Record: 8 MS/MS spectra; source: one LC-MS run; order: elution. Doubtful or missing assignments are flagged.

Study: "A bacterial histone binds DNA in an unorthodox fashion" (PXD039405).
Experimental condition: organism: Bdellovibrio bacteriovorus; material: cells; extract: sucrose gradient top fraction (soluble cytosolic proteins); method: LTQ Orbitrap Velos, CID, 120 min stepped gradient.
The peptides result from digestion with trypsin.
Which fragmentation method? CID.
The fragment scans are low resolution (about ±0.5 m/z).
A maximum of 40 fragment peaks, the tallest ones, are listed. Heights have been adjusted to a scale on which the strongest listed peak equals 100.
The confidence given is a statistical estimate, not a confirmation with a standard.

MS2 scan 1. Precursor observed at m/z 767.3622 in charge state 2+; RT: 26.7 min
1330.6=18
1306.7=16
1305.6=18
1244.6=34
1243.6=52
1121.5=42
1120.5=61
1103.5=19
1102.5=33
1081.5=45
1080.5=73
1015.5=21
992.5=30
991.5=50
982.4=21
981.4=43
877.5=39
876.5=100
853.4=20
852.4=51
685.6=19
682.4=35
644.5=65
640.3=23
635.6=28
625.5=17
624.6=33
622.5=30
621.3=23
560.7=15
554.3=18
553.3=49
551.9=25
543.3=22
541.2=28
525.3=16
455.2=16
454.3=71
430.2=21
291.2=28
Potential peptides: {"VEGKEDH(+57.02)EVYSGK": "75%"}
Labelled peaks:
m/z 291.2: y3
m/z 454.3: y4
m/z 455.2: y4 isotope
m/z 525.3: b5-H2O
m/z 543.3: b5
m/z 551.9: y9-H2O++
m/z 553.3: y5
m/z 554.3: y5 isotope
m/z 560.7: y9++
m/z 622.5: b10++
m/z 640.3: b6-H2O
m/z 682.4: y6
m/z 852.4: b7
m/z 853.4: b7 isotope
m/z 876.5: y7
m/z 877.5: y7 isotope
m/z 981.4: b8
m/z 982.4: b8 isotope
m/z 991.5: y8
m/z 992.5: y8 isotope
m/z 1080.5: b9
m/z 1081.5: b9 isotope
m/z 1120.5: y9
m/z 1121.5: y9 isotope
m/z 1243.6: b10
m/z 1244.6: b10 isotope
m/z 1305.6: y11
m/z 1306.7: y11 isotope
m/z 1330.6: b11

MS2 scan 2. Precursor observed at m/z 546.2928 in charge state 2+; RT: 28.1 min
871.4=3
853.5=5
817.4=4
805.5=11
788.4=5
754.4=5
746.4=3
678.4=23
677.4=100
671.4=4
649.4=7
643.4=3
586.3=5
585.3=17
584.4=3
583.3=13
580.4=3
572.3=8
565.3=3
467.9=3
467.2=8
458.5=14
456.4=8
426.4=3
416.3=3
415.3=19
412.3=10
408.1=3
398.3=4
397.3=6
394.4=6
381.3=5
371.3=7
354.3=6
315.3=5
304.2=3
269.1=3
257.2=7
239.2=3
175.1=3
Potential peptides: {"ASQQPAPPPAK": "90%"}
Mods: none
Monoisotopic mass: 1090.5771 Da
Labelled peaks:
m/z 269.1: b3-H2O
m/z 315.3: y3
m/z 397.3: b4-H2O
m/z 412.3: y4
m/z 415.3: b4
m/z 416.3: b4 isotope
m/z 467.2: y9++
m/z 565.3: b6-H2O
m/z 580.4: y6
m/z 583.3: b6
m/z 584.4: b6 isotope
m/z 677.4: y7
m/z 678.4: y7 isotope
m/z 788.4: y8-NH3
m/z 805.5: y8

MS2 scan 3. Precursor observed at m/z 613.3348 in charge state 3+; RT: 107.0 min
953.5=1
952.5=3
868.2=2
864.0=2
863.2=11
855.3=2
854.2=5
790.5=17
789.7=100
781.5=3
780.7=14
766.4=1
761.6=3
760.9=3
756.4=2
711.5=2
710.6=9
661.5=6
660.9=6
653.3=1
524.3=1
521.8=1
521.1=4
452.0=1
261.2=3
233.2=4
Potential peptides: {"LFGTVTTTDISK(+57.02)ELQK": "25%", "LFGTVTTTD(+57.02)ISKELQK": "20%"}
Same sequence; the site is what is uncertain.
Labelled peaks, taking the likeliest candidate:
m/z 233.2: a2
m/z 261.2: b2
m/z 660.9: y11++
m/z 710.6: y12++
m/z 760.9: y13++
m/z 780.7: y14-H2O++
m/z 789.7: y14++
m/z 863.2: y15++

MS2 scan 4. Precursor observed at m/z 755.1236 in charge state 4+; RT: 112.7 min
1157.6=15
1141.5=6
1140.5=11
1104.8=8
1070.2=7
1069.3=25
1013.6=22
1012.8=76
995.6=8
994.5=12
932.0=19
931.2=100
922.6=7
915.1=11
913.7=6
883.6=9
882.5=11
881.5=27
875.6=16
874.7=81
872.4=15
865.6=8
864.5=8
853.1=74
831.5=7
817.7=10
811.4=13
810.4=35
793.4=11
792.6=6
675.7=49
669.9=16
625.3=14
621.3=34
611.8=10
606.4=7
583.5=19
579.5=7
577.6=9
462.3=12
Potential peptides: {"KAEQWATGLK(+57.02)YDANNIYLAANYGETR": "15%", "K(+57.02)AEQWATGLKYDANNIYLAANYGETR": "15%"}
Same sequence; the site is what is uncertain.
Labelled peaks, taking the likeliest candidate:
m/z 462.3: y4
m/z 579.5: y10++
m/z 583.5: b15+++
m/z 621.3: b16+++
m/z 625.3: y5
m/z 675.7: b17+++
m/z 810.4: y7
m/z 811.4: y7 isotope
m/z 817.7: b14++
m/z 853.1: b22+++
m/z 864.5: y8-NH3
m/z 872.4: b8
m/z 874.7: b15++
m/z 881.5: y8
m/z 882.5: y8 isotope
m/z 915.1: b24+++
m/z 931.2: b16++
m/z 994.5: y9
m/z 995.6: y9 isotope
m/z 1012.8: b17++
m/z 1069.3: b18++
m/z 1104.8: b19++
m/z 1140.5: y10-NH3 or b20++
m/z 1157.6: y10

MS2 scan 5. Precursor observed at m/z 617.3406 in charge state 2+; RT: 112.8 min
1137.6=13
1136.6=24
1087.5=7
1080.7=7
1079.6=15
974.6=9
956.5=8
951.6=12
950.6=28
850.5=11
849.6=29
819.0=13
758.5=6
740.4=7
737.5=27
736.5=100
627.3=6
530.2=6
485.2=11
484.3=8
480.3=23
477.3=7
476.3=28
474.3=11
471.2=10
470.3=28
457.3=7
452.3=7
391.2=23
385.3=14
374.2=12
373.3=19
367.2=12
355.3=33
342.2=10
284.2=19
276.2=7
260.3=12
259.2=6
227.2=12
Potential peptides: {"PGETIFLSEIK": "99%"}
Mods: none
Monoisotopic mass: 1232.6653 Da
Labelled peaks:
m/z 260.3: y2
m/z 284.2: b3
m/z 367.2: b4-H2O
m/z 385.3: b4
m/z 470.3: a5
m/z 476.3: y4
m/z 477.3: y4 isotope
m/z 480.3: b5-H2O
m/z 627.3: b6-H2O
m/z 736.5: y6
m/z 737.5: y6 isotope
m/z 740.4: b7-H2O
m/z 758.5: b7
m/z 849.6: y7
m/z 850.5: y7 isotope
m/z 950.6: y8
m/z 951.6: y8 isotope
m/z 956.5: b9-H2O
m/z 974.6: b9
m/z 1079.6: y9
m/z 1080.7: y9 isotope
m/z 1087.5: b10
m/z 1136.6: y10
m/z 1137.6: y10 isotope

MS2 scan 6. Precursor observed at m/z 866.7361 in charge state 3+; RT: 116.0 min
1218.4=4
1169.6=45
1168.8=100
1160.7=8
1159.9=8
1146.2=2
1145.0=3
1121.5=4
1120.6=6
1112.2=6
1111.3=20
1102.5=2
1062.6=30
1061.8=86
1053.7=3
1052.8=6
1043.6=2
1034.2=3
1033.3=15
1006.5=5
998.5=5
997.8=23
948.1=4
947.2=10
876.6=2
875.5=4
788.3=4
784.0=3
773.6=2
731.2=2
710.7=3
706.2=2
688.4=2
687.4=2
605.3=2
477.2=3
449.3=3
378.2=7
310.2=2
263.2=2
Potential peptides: {"YVDVGATYYFNK(+57.02)NMSTYVDYK": "70%"}
Labelled peaks:
m/z 263.2: b2
m/z 310.2: y2
m/z 378.2: b3
m/z 449.3: a4
m/z 477.2: b4
m/z 605.3: b6
m/z 687.4: y5
m/z 706.2: b7
m/z 784.0: y12++
m/z 875.5: y7
m/z 876.6: y7 isotope
m/z 947.2: y14++
m/z 997.8: y15++
m/z 1006.5: y8
m/z 1033.3: y16++
m/z 1061.8: y17++
m/z 1111.3: y18++
m/z 1120.6: y9
m/z 1121.5: y9 isotope
m/z 1145.0: b19++
m/z 1168.8: y19++

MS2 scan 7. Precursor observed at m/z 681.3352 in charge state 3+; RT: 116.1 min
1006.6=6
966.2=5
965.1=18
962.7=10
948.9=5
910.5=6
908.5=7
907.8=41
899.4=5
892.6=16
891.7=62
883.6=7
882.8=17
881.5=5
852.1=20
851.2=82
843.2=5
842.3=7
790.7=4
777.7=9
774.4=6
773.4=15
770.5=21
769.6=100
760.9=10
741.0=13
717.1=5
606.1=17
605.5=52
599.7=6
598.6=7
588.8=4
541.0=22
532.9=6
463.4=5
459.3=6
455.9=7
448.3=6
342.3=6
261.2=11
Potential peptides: {"LDLYGK(+58.01)VDGLHYFSDNK": "70%"}
Labelled peaks:
m/z 261.2: y2
m/z 342.3: b3
m/z 455.9: y7++
m/z 463.4: y4
m/z 541.0: y9++
m/z 598.6: y10++
m/z 605.5: y15+++
m/z 717.1: b12++
m/z 741.0: y12++
m/z 769.6: y13++
m/z 773.4: y6
m/z 774.4: y6 isotope
m/z 790.7: b13++
m/z 851.2: y14++
m/z 882.8: b15-H2O++
m/z 891.7: b15++
m/z 907.8: y15++
m/z 910.5: y7
m/z 962.7: b8
m/z 965.1: y16++

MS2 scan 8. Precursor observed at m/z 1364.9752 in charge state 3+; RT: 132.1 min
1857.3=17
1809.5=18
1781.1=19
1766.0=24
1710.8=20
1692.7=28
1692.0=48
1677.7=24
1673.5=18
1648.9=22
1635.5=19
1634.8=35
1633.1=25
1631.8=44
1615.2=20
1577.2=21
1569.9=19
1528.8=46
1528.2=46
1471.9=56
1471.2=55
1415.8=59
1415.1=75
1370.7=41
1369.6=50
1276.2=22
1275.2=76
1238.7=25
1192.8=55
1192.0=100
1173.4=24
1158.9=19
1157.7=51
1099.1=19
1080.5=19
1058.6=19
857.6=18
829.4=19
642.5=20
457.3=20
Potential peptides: {"YSEPSFNNVIITDDN(+0.98)GRQFFDYVPDVTQSAVDNAPR via the M+1 peak": "80%", "YSEPSFNNVIITDDNGRQ(+0.98)FFDYVPDVTQSAVDNAPR via the M+1 peak": "5%"}
Labelled peaks, taking the likeliest candidate:
m/z 457.3: y4
m/z 829.4: y8
m/z 1058.6: y10
m/z 1157.7: y11
m/z 1158.9: y11 isotope
m/z 1173.4: b20++
m/z 1192.0: y21++
m/z 1238.7: y33+++
m/z 1369.6: y13
m/z 1370.7: y13 isotope
m/z 1471.2: y26++
m/z 1528.2: y27++
m/z 1577.2: y28++
m/z 1631.8: y15
m/z 1692.7: b15-H2O
m/z 1710.8: b15
m/z 1809.5: b32-H2O++
m/z 1857.3: y33++